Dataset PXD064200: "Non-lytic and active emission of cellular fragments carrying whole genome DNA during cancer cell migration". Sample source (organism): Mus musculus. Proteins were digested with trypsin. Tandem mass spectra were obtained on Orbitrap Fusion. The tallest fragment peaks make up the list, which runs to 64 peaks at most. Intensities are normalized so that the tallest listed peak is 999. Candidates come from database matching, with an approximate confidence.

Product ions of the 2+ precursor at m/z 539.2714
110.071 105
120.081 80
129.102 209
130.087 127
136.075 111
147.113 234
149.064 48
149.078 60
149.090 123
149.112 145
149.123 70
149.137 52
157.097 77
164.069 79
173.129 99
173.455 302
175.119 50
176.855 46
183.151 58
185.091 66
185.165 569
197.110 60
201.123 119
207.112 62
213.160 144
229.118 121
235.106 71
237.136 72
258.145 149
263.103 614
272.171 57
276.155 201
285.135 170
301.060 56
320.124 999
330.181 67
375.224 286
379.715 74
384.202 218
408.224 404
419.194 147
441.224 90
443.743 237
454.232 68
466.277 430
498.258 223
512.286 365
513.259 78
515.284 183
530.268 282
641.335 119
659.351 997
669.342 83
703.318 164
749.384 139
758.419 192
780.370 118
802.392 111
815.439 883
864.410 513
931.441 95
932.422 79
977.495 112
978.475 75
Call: (fo)-YAGVFHVEK (90%)
PTMs: formylation on the N-terminus | Theoretical neutral mass: 1076.5291 Da | Share of listed intensity explained: 66% | Cleavages seen: 8 of 8
Peak identities: 147.113 y1 | 276.155 y2 | 375.224 y3 | 512.286 y4 | 659.351 y5 | 330.181 y5++ | 758.419 y6 | 379.715 y6++ | 815.439 y7 | 408.224 y7++ | 443.743 y8++ | 263.103 b2 | 320.124 b3 | 419.194 b4 | 703.318 b6 | 802.392 b7 | 931.441 b8 | 129.102 y1-H2O | 130.087 y1-NH3 | 258.145 y2-H2O | 641.335 y5-H2O | 164.069 a1 | 235.106 a2 | 530.268 p-H2O++ | 157.097 int(GV) | 201.123 int(VE-CO) | 229.118 int(VE) | 237.136 int(HV) | 285.135 int(FH) | 384.202 int(VFH) | 441.224 int(GVFH) | 110.071 H immonium | 120.081 F immonium | 136.075 Y immonium